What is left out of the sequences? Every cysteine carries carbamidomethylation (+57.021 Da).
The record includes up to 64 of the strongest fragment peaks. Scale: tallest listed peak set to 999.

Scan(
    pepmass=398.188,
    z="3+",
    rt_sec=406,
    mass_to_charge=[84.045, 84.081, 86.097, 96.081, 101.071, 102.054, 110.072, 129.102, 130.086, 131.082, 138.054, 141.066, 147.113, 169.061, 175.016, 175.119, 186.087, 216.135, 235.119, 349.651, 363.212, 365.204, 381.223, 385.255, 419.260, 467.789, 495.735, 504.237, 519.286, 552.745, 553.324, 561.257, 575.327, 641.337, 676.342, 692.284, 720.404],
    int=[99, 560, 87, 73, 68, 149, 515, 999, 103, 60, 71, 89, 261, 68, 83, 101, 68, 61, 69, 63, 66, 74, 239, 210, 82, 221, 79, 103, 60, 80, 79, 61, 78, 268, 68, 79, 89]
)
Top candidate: ANNDHPYPHK (high)
Elemental formula: C52H73N17O16
Calculated monoisotopic mass: 1191.5421 Da
Explained intensity: 61%
Bonds covered: 5 of 9
From protein: Lysine--tRNA ligase (100114247, A0A7M7IQY8)
Species: Nasonia vitripennis
Measured neutral mass: 1191.542 Da
Labelled peaks:
ion	m/z
y1	147.113
y3	381.223
y5	641.337
y8^2+	504.237
y9^2+	561.257
b2	186.087
y1-18	129.102
y1-17	130.086
y3-18	363.212
y9-17^2+	552.745
b2-17	169.061
imm K-17	84.081
imm H	110.072

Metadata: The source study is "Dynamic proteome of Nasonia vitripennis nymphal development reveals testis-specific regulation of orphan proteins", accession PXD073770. Taxon: Nasonia vitripennis. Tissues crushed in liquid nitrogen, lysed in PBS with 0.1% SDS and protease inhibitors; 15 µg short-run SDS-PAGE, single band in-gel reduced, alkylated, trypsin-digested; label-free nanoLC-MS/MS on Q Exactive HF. Digestion of the proteins employed trypsin. Tandem mass spectra were obtained on Q Exactive HF.